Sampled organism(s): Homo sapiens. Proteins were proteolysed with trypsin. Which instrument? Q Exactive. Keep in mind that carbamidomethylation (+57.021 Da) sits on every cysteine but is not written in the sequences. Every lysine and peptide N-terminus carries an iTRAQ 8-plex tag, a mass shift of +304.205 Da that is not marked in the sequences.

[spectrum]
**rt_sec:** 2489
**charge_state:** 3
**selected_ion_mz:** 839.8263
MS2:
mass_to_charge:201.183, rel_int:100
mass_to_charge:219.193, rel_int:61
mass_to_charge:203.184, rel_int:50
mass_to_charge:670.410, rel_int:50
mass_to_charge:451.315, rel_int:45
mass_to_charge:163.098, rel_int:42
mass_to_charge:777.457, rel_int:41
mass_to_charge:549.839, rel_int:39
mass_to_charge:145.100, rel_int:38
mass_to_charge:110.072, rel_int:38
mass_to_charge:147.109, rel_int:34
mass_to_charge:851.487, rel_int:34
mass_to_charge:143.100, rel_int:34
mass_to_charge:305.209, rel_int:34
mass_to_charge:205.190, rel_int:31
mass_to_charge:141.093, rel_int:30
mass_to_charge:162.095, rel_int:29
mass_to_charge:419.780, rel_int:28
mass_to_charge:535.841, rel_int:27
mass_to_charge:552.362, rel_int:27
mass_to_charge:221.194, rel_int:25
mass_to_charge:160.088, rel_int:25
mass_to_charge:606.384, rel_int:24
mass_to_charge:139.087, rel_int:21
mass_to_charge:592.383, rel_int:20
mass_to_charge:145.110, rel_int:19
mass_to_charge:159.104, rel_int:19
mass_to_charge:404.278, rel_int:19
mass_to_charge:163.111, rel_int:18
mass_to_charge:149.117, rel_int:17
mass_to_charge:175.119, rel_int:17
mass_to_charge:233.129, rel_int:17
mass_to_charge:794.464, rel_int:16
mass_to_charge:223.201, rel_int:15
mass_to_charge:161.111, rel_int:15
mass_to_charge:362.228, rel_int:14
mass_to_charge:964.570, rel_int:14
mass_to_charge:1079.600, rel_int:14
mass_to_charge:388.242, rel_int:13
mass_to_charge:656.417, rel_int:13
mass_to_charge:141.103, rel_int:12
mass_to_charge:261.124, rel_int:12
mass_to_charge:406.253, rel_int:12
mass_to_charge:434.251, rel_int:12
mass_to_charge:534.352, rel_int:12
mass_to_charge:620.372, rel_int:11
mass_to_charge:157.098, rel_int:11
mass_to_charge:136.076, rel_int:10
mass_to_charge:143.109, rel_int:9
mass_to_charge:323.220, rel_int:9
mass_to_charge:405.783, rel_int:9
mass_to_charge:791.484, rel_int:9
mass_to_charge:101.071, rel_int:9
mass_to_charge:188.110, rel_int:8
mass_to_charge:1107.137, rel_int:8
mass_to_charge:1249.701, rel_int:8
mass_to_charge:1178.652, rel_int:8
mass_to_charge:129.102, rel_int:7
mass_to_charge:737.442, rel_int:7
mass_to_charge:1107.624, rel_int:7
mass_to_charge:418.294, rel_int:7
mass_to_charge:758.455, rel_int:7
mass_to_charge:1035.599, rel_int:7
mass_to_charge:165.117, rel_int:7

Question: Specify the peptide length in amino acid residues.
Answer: Its length is 15 residues.

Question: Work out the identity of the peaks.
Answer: {"y1": 451.315, "y2": 552.362, "y4": 737.442, "y5": 794.464, "y6": 851.487, "y7": 964.570, "y8": 1079.600, "y9": 1178.652, "b1": 406.253, "b2++": 419.780, "b4++": 549.839, "b5++": 606.384, "b6++": 670.410, "b8++": 777.457, "y2-H2O": 534.352, "immonium Q": 101.071, "immonium Y": 136.076, "cleaved tag": 305.209}

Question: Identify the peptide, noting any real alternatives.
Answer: TKPYIQVDIGGGQTK
ID confidence: high, 99%
Alternative assignments: none close